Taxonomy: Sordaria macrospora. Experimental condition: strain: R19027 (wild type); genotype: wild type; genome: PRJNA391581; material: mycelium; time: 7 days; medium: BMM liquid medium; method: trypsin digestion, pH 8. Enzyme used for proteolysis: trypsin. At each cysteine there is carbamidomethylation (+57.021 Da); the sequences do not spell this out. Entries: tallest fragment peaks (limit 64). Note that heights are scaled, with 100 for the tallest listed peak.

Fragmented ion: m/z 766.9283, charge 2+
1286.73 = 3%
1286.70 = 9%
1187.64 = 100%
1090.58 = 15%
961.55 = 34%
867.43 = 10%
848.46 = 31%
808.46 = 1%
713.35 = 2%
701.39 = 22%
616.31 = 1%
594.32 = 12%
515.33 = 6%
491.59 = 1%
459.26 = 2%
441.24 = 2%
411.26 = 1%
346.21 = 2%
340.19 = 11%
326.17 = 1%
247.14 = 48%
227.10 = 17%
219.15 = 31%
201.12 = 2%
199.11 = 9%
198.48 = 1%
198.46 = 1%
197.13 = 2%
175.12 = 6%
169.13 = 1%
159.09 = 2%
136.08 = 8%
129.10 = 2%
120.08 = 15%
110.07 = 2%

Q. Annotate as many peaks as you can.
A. y1 +R 175.12 | y4 +NLI 515.33 | y6 +GE 701.39 | y7 +F 848.46 | y8 +L 961.55 | y9 +E 1090.58 | y10 +P 1187.64 | y10^2 594.32 | y11 +V 1286.70 | b2 +FV 247.14 | b3 +V 346.21 | a2 219.15 | internal VP-CO 169.13 | internal VP 197.13 | internal PE-CO 199.11 | internal PE 227.10 | internal VPE 326.17 | internal PEL 340.19 | imm F 120.08

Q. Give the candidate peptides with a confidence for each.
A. FVVPELFGENLIR [high]

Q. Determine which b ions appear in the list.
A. b2 and b3.

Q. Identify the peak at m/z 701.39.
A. For m/z 701.39, the assignment is y6: the last 6 residues (GENLIR), charge 1+.